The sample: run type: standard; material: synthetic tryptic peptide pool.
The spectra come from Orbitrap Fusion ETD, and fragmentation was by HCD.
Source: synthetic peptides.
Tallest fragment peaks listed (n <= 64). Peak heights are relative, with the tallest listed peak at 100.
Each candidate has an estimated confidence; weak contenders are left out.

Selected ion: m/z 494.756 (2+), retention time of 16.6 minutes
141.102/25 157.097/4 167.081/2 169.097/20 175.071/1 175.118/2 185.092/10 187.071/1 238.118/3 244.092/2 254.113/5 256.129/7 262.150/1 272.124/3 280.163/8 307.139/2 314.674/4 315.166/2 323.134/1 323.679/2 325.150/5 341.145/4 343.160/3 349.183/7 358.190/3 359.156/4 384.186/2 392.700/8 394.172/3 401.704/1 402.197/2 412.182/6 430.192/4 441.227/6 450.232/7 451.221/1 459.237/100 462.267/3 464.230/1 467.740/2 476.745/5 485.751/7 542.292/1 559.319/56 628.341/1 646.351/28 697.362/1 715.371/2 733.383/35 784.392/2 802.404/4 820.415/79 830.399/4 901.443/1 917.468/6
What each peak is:
| m/z | ion |
|---|---|
| 175.118 | y1+ |
| 262.150 | y2+ |
| 349.183 | y3+ |
| 462.267 | y4+ |
| 559.319 | y5+ |
| 280.163 | y5++ |
| 646.351 | y6+ |
| 323.679 | y6++ |
| 733.383 | y7+ |
| 820.415 | y8+ |
| 917.468 | y9+ |
| 459.237 | y9++ |
| 169.097 | b2+ |
| 256.129 | b3+ |
| 343.160 | b4+ |
| 430.192 | b5+ |
| 542.292 | y5-NH3+ |
| 628.341 | y6-H2O+ |
| 314.674 | y6-H2O++ |
| 315.166 | y6-NH3++ |
| 715.371 | y7-H2O+ |
| 358.190 | y7-H2O++ |
| 802.404 | y8-H2O+ |
| 401.704 | y8-H2O++ |
| 402.197 | y8-NH3++ |
| 450.232 | y9-H2O++ |
| 238.118 | b3-H2O+ |
| 325.150 | b4-H2O+ |
| 412.182 | b5-H2O+ |
| 141.102 | a2+ |
| 485.751 | p-H2O++ |
| 157.097 | internal-PS-CO |
| 167.081 | internal-PS-H2O |
| 175.071 | internal-SS |
| 185.092 | internal-PS |
| 254.113 | internal-PSS-H2O |
| 272.124 | internal-PSS |
| 359.156 | internal-PSSS |
Best hit: APSSSPLSSR
Probability: 99%
Modifications: none | Chemical formula: C40H69N13O16 | Calculated mass: 987.4985 Da | Share of listed intensity explained: 91% | Bond coverage: 9 of 9 | Stretches of unproven order: none